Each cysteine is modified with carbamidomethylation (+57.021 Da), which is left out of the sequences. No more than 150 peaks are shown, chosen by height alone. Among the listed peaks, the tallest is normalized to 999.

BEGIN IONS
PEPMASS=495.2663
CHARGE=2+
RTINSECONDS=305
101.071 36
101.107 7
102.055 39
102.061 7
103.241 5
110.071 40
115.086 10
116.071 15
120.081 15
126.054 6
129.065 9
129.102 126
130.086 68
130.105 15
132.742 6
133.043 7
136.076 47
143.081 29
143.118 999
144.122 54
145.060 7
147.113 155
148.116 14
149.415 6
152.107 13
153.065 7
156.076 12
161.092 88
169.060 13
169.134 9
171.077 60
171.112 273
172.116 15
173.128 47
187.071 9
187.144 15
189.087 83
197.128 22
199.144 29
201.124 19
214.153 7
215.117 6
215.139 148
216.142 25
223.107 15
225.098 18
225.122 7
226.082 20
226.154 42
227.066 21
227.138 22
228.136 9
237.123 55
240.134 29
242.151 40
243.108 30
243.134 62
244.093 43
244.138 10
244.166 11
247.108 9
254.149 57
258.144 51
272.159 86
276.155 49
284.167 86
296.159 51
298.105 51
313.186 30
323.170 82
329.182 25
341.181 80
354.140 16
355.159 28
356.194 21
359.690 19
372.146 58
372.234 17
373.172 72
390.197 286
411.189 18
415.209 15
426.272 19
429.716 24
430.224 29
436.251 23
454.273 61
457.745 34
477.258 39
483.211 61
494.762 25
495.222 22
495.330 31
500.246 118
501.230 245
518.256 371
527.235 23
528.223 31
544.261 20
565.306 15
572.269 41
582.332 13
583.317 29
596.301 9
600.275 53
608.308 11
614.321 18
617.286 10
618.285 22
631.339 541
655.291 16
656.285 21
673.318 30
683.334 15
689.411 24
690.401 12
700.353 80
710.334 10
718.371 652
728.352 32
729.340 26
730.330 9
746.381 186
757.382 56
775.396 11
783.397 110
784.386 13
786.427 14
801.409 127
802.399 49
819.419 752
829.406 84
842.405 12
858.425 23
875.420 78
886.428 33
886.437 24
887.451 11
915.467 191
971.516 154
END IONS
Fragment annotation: 101.071: imm Q, 101.107: imm K, 102.055: imm E, 129.102: y(1)-H2O, 130.086: y(1)-NH3, 130.105: y(1)-H2O isotope, 143.118: a(2), 144.122: a(2) isotope, 147.113: y(1), 148.116: y(1) isotope, 161.092: int(TS-CO), 171.077: int(TS-H2O), 171.112: b(2), 172.116: b(2) isotope, 173.128: int(SI-CO), 187.144: int(LT-CO), 189.087: int(TS), 197.128: int(LT-H2O), 201.124: int(SI), 214.153: int(IQ-CO), 215.139: int(LT), 216.142: int(LT) isotope, 226.082: int(NE-H2O), 242.151: int(IQ), 243.108: int(QN), 244.093: int(NE), 244.166: a(3), 254.149: b(3)-H2O, 258.144: y(2)-H2O, 272.159: b(3), 276.155: y(2), 329.182: int(SIQ), 341.181: b(4)-H2O, 356.194: int(IQN), 359.690: y(6)^2, 373.172: y(3)-NH3, 390.197: y(3), 457.745: y(8)-H2O^2, 500.246: y(4)-H2O, 501.230: y(4)-NH3, 518.256: y(4), 631.339: y(5), 718.371: y(6), 801.409: y(7)-H2O, 802.399: y(7)-NH3, 819.419: y(7)
Proposed peptide: GLTSIQNEK
Certainty: 60%
Could also be: GLTSLQNEK - 40%
These differ only by I and L, which have the same mass.
Neutral mass: 988.518 Da

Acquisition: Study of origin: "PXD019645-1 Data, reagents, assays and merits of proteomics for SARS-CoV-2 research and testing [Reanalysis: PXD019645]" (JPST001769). Digestion protease: trypsin. Acquisition was done on Orbitrap Fusion Lumos.